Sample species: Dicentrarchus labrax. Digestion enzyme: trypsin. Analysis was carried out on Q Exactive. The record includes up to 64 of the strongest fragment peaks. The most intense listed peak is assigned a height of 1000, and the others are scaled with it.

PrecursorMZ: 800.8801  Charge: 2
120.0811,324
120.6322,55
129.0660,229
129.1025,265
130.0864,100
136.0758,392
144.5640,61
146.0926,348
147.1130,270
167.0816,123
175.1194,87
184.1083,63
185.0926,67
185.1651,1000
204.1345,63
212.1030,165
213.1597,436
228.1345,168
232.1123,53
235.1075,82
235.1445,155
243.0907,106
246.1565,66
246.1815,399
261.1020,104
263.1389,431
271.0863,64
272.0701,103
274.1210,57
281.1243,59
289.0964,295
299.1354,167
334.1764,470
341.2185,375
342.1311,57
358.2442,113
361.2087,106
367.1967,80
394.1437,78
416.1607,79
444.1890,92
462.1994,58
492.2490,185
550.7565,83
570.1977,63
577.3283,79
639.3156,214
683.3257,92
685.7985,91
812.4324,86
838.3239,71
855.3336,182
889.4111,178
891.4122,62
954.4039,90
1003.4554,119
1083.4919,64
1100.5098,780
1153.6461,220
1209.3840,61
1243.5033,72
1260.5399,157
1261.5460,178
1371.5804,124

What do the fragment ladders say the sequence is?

A neutral mass of 1599.746 Da follows from the precursor at m/z 800.8801 with charge 2+.

Reading from the C-terminal end, the y series starts at water plus a proton (19.018):
y1 147.1130: +128.0952 = K
y2 246.1815: +99.0685 = V
y3 361.2087: +115.0272 = D
y4 492.2490: +131.0403 = M
y5 639.3156: +147.0666 = F
y7 889.4111: +250.0955 = tentatively S + Y, order unknown
y8 1003.4554: +114.0443 = N
y9 1100.5098: +97.0544 = P
y10 1260.5399: +160.0301 = C(+57.02)
Taking the last y ion from MH+ leaves 340.21 = a gap that this step does not resolve

The b series goes from the N-terminus, and its starting value is a proton (1.007):
b2 213.1597: +212.1524 = tentatively L/I + V, order unknown
b3 341.2185: +128.0588 = Q

The steps fix {212.1524}QC(cam)PN{250.0955}FMDVK, where a mass stands for residues that they leave open.

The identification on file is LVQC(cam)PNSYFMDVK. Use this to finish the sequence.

212.1524: LV, 212.152 by calculation
250.0955: SY, 250.095 by calculation
Total: 1599.743 Da calculated, 1599.746 Da from the precursor.

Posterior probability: 0.99
Ion assignments: [(147.11, "y1 +K"), (246.18, "y2 +V"), (361.21, "y3 +D"), (492.25, "y4 +M"), (639.32, "y5 +F"), (889.41, "y7 +SY"), (1003.46, "y8 +N"), (1100.51, "y9 +P"), (550.76, "y9++"), (1260.54, "y10 +C(cam)"), (213.16, "b2 +LV"), (341.22, "b3 +Q"), (129.10, "y1-H2O"), (130.09, "y1-NH3"), (1083.49, "y9-NH3"), (1243.50, "y10-NH3"), (1371.58, "y11-NH3"), (685.80, "y11-H2O++"), (185.17, "a2"), (184.11, "int PN-CO"), (212.10, "int PN"), (228.13, "int VQ"), (261.10, "int QC(cam)-CO"), (281.12, "int PNS-H2O"), (289.10, "int QC(cam)"), (299.14, "int PNS"), (394.14, "int FMD"), (462.20, "int PNSY"), (120.08, "immonium F"), (136.08, "immonium Y"), (1261.55, "y10 13C")]